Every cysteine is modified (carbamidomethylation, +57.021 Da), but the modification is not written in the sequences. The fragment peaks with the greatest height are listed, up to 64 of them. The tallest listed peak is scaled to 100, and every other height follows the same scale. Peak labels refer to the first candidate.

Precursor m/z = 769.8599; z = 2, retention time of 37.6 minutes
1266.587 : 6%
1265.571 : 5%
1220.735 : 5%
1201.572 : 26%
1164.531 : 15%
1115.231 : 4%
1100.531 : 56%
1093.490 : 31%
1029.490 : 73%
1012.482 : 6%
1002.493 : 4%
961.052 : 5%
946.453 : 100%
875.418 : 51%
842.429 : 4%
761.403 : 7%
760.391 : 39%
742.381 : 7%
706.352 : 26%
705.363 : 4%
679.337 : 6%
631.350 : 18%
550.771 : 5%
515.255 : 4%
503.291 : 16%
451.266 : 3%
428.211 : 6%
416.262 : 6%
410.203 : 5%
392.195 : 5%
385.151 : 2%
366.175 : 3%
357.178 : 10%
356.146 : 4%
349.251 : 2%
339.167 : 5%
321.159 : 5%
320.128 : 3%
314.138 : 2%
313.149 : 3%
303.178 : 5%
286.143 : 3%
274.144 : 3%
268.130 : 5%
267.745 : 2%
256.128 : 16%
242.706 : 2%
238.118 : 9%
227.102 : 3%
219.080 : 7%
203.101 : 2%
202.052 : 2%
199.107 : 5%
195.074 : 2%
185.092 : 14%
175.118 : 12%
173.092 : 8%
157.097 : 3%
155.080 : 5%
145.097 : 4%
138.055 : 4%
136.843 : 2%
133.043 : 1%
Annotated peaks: 175.118 -> y1+ +R, 303.178 -> y2+ +Q, 416.262 -> y3+ +L, 503.291 -> y4+ +S, 631.350 -> y5+ +Q, 760.391 -> y6+ +E, 875.418 -> y7+ +D, 946.453 -> y8+ +A, 1093.490 -> y9+ +M[Oxidation], 1164.531 -> y10+ +A, 1265.571 -> y11+ +T, 173.092 -> b2+ +AT, 274.144 -> b3+ +T, 742.381 -> y6-H2O+, 1029.490 -> y9-CH4SO+, 1100.531 -> y10-CH4SO+, 1201.572 -> y11-CH4SO+, 155.080 -> b2-H2O+, 256.128 -> b3-H2O+, 357.178 -> b4-H2O+, 428.211 -> b5-H2O+, 145.097 -> a2+, 185.092 -> internal TT-H2O, 203.101 -> internal TT, 219.080 -> internal AM[Oxidation], 320.128 -> internal TAM[Oxidation]
Possible peptides:
1. ATTTAM[Oxidation]ADEQSLQR (confidence 0.99)
Formula: C60H103N19O26S
Calculated monoisotopic mass: 1537.7042 Da
Precursor mass error: +0.7 ppm
Share of listed intensity explained: 76%
Bond coverage: 12 of 13
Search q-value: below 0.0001
Precursor neutral mass: 1537.705 Da
Order not fixed by the main ion series: A1-T2

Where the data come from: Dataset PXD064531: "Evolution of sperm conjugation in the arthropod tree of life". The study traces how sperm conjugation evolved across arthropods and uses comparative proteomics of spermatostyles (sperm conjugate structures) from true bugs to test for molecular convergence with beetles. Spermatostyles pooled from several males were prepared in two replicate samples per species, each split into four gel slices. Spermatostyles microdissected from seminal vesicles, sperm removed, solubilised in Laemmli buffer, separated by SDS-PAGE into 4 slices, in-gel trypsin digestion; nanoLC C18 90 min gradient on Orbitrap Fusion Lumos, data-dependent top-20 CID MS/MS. The sample: organism: Cuerna striata; material: spermatostyles (pooled from several males); extract: SDS-PAGE gel slice, in-gel tryptic digest; fraction: gel slice 2. The protease here was trypsin. Source instrument: Orbitrap Fusion Lumos.